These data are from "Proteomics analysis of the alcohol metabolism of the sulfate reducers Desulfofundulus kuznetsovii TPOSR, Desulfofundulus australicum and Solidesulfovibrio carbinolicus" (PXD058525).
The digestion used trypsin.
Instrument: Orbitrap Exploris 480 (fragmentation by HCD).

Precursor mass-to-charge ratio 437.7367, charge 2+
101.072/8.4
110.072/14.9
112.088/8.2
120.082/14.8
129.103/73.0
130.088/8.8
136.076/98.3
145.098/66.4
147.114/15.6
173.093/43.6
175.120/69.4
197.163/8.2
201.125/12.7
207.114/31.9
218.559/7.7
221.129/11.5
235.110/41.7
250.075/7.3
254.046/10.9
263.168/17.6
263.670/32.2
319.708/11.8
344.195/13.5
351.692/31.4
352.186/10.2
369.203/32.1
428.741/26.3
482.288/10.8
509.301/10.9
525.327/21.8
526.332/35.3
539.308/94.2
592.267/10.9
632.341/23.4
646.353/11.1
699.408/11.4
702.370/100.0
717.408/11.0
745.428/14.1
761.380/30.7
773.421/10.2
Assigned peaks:
175.120	y1 +R
369.203	y3 +GH
482.288	y4 +I
539.308	y5 +G
702.370	y6 +Y
351.692	y6++
773.421	y7 +A
173.093	b2 +TA
145.098	a2
207.114	int(AY-CO)
235.110	int(AY)
110.072	immonium H
112.088	immonium R-NH3
136.076	immonium Y
Assignment: TAYGIGHR, probable
Chemical formula: C38H59N13O11; Theoretical neutral mass: 873.4457 Da; Intensity explained: 58%; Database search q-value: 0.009; From protein: Putative nickel insertion protein (larC, A0A4P6HIT6); Neutral mass: 873.459 Da